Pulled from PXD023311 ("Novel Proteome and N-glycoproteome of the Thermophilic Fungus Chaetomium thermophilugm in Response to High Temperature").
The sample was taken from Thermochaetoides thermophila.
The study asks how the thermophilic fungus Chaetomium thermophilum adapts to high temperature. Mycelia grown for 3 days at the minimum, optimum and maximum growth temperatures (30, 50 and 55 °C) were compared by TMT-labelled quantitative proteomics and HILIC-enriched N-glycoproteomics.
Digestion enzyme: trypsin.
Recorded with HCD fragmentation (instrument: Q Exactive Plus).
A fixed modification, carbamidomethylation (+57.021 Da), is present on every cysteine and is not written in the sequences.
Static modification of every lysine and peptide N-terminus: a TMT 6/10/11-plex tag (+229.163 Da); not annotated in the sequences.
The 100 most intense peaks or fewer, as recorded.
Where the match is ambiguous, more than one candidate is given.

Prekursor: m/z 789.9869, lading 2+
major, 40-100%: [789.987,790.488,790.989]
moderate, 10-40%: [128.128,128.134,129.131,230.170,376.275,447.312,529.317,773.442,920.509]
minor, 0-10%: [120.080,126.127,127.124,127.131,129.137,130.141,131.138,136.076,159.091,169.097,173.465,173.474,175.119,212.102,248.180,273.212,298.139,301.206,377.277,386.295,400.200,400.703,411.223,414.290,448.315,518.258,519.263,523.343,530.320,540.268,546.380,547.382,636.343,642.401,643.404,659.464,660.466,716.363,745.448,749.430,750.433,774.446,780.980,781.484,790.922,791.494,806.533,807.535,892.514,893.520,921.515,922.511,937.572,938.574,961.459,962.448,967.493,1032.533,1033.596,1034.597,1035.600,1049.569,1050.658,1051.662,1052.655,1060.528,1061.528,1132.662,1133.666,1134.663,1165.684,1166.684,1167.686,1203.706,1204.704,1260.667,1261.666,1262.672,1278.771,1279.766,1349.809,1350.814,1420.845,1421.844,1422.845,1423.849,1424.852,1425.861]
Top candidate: ALDLMFLVAK
Match probability: 99%
Mods: only the fixed ones
Chemical formula: C69[13C]8H129N13[15N]2O17S
Calculated monoisotopic mass: 1577.9621 Da
Matched intensity: 84%
Bonds covered: 9 of 9
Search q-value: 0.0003
Protein: Importin N-terminal domain-containing protein (CTHT_0036850, G0S7M4)
Location: 598-607
Species: Chaetomium thermophilum
Measured neutral mass: 1577.959 Da
Stretches of unproven order: none
Fragment annotation: F immonium = 120.080 | tag reporter = 126.127 | tag reporter = 127.124 | tag reporter = 127.131 | tag reporter = 128.128 | tag reporter = 128.134 | tag reporter = 129.131 | tag reporter = 129.137 | tag reporter = 130.141 | tag reporter = 131.138 | tag ion = 230.170 | a(1) = 273.212 | b(1) = 301.206 | y(1) = 376.275 | y(1) isotope = 377.277 | a(2) = 386.295 | b(2) = 414.290 | y(2) = 447.312 | y(2) isotope = 448.315 | b(3) = 529.317 | b(3) isotope = 530.320 | y(3) = 546.380 | y(3) isotope = 547.382 | b(4) = 642.401 | b(4) isotope = 643.404 | y(4) = 659.464 | y(4) isotope = 660.466 | a(5) = 745.448 | b(5) = 773.442 | b(5) isotope = 774.446 | parent-H2O 2+ = 780.980 | parent-H2O 2+ isotope = 781.484 | parent 2+ = 789.987 | parent 2+ isotope = 790.488 | parent 2+ 2nd isotope = 790.989 | parent 2+ 3rd isotope = 791.494 | y(5) = 806.533 | y(5) isotope = 807.535 | a(6) = 892.514 | a(6) isotope = 893.520 | b(6) = 920.509 | b(6) isotope = 921.515 | b(6) 2nd isotope = 922.511 | y(6) = 937.572 | y(6) isotope = 938.574 | b(7) = 1033.596 | b(7) isotope = 1034.597 | b(7) 2nd isotope = 1035.600 | y(7) = 1050.658 | y(7) isotope = 1051.662 | b(8) = 1132.662 | b(8) isotope = 1133.666 | b(8) 2nd isotope = 1134.663 | y(8) = 1165.684 | y(8) isotope = 1166.684 | y(8) 2nd isotope = 1167.686 | b(9) = 1203.706 | b(9) isotope = 1204.704 | y(9) = 1278.771 | y(9) isotope = 1279.766